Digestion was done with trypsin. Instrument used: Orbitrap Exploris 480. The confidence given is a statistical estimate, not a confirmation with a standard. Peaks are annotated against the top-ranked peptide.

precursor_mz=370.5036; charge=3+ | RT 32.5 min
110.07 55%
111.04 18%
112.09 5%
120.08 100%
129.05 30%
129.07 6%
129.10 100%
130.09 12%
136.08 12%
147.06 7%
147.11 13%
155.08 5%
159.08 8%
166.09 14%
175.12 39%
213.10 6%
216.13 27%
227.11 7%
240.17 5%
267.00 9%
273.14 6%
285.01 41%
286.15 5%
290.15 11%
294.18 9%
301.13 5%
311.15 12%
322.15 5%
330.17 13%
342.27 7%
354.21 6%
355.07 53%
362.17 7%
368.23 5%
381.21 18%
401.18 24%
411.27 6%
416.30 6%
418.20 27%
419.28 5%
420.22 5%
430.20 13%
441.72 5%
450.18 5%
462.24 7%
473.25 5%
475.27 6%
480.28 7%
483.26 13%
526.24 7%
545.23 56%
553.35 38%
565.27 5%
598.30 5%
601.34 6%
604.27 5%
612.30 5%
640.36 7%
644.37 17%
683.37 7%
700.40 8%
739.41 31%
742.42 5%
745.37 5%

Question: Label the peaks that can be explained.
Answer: 175.12: y1 +R; 290.15: y2 +D; 418.20: y3 +Q; 565.27: y4 +F; 430.20: b4; 545.23: b5 +D; 401.18: y3-NH3; 227.11: b2-NH3; 112.09: Imm-R-NH3; 120.08: Imm-F

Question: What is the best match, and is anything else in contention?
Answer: SRADDFQDR (high)